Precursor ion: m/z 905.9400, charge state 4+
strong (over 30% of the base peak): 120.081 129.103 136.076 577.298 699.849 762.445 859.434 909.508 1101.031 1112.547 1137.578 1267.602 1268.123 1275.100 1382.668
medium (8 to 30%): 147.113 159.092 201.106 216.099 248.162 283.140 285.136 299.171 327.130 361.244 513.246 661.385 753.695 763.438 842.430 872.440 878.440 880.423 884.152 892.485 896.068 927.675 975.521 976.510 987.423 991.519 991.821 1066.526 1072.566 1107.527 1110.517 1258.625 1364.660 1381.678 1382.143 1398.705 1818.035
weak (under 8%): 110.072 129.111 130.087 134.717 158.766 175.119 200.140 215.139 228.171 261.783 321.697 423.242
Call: VKFSDPGQPMSFVLEFHFEPNDYFTNSVLTK [highly likely]
Elemental formula: C169H242N38O49S
Theoretical neutral mass: 3619.7334 Da
Explained intensity: 61%
Backbone bonds with an ion: 13 of 30
Organism: Homo sapiens
Measured neutral mass: 3619.731 Da
Ions assigned: {"b8": 859.43, "immonium Y": 136.08, "immonium F": 120.08, "y8": 909.51, "y7": 762.45, "y1-H2O": 129.10, "b5": 577.30, "b22^2": 1275.10, "y12^2": 699.85, "y21^2": 1267.60, "y18^2": 1101.03, "y12": 1398.71, "y23^2": 1381.68, "y3": 361.24, "y1": 147.11, "y9": 1072.57, "y21-H2O^2": 1258.63, "y6": 661.39, "y2": 248.16, "internal PND": 327.13, "y8-NH3": 892.49, "internal PGQ": 283.14, "internal TN": 216.10, "internal FH": 285.14, "b2": 228.17, "y1-NH3": 130.09, "internal LT": 215.14, "immonium H": 110.07}

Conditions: Taxon: Homo sapiens. The sample was digested using trypsin. These are HCD spectra.